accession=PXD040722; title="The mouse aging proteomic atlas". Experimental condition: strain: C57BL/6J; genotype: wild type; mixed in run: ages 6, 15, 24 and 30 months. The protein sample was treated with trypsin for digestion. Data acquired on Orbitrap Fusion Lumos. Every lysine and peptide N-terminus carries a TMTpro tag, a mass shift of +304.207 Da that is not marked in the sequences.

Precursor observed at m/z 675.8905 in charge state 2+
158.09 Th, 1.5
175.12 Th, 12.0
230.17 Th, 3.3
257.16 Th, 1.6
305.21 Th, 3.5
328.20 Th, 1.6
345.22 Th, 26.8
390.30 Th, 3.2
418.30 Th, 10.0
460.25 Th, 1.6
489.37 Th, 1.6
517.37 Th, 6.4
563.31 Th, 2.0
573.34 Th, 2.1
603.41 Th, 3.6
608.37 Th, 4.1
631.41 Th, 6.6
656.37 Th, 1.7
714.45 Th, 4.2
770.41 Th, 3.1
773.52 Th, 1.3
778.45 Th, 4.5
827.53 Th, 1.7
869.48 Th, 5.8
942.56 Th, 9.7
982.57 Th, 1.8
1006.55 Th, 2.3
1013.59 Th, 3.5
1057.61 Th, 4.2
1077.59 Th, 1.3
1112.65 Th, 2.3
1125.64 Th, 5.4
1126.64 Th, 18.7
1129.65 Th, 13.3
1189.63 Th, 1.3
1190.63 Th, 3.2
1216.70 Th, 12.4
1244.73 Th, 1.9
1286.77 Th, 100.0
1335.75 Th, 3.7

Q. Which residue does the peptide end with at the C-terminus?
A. Residue: arginine (R).

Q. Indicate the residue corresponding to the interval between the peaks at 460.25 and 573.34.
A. With a residue mass of 113.08, leucine or isoleucine (L/I) matches the gap of 113.09.

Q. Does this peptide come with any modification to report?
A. Yes, the peptide is modified: oxidation on M4.

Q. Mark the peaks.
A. y1-NH3 = 158.09, y1 = 175.12, y2-NH3 = 257.16, whole tag = 305.21, y3-NH3 = 328.20, y3 = 345.22, a1 = 390.30, b1 = 418.30, y4 = 460.25, a2 = 489.37, b2 = 517.37, y5 = 573.34, a3 = 603.41, b3 = 631.41, y6-CH4SO = 656.37, b4-CH4SO = 714.45, y7-CH4SO = 770.41, b4 = 778.45, b5-CH4SO = 827.53, y8-CH4SO = 869.48, b6-CH4SO = 942.56, b6 = 1006.55, b7-CH4SO = 1013.59, b7 = 1077.59

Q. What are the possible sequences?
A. LVNM[+15.9949]LDAVR (firm)

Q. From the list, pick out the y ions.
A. y1, y3, y4 and y5.

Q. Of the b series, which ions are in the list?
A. b1, b2, b3, b4, b6 and b7.